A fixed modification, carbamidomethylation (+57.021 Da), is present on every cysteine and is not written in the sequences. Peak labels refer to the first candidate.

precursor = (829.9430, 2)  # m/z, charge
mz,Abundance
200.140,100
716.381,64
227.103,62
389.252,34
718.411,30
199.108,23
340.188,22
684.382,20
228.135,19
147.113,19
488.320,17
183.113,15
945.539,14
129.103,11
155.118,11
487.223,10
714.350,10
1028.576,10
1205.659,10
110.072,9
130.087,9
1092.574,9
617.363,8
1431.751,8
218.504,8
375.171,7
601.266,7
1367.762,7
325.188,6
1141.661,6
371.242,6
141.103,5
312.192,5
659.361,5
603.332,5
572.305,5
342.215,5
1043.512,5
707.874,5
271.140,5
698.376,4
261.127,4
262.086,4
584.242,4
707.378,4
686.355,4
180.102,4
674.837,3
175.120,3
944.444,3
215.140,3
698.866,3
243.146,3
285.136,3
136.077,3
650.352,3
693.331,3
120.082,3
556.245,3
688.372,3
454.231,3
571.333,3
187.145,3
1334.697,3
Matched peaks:
m/z 147.113: y1
m/z 389.252: y2
m/z 488.320: y3
m/z 617.363: y4
m/z 718.411: y5
m/z 945.539: y7
m/z 1092.574: y8
m/z 1205.659: y9
m/z 603.332: y9++
m/z 1334.697: y10
m/z 1431.751: y11
m/z 716.381: y11++
m/z 228.135: b2
m/z 325.188: b3
m/z 454.231: b4
m/z 714.350: b6
m/z 129.103: y1-H2O
m/z 130.087: y1-NH3
m/z 371.242: y2-H2O
m/z 1028.576: y8-CH4SO
m/z 1141.661: y9-CH4SO
m/z 571.333: y9-CH4SO++
m/z 1367.762: y11-CH4SO
m/z 684.382: y11-CH4SO++
m/z 707.378: y11-H2O++
m/z 707.874: y11-NH3++
m/z 650.352: b6-CH4SO
m/z 200.140: a2
m/z 686.355: a6
m/z 187.145: IT-CO internal
m/z 199.108: PE-CO internal
m/z 215.140: IT internal
m/z 227.103: PE internal
m/z 261.127: IM[Oxidation] internal
m/z 262.086: M[Oxidation]N internal
m/z 340.188: LPE internal
m/z 342.215: VK[GG] internal
m/z 375.171: IM[Oxidation]N internal
m/z 487.223: PEIM[Oxidation] internal
m/z 572.305: TEVK[GG] internal
m/z 601.266: PEIM[Oxidation]N internal
Best candidate: NLPEIM[Oxidation]NITEVK[GG]K - 0.99
Modified residues: oxidation on M6 and a diglycine remnant of ubiquitin on K12
Mass error: +0.3 ppm
Bond coverage: 10 of 12
Measured neutral mass: 1657.871 Da
Residues whose order the peaks leave open: N1-L2, N7-I8

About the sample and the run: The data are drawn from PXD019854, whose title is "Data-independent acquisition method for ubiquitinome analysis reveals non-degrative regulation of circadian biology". Species of origin: Homo sapiens. Conditions of this sample: strain: U2OS; material: cells; treatment: MG132 (proteasome inhibitor); dose: 10 µM; time: 4 h; medium: DMEM with 10% fetal bovine serum; extract: diGly (K-ε-GG) antibody enrichment; fraction: pool P2. The peptides come from proteins digested with trypsin. MS instrument: Q Exactive | fragmentation: HCD.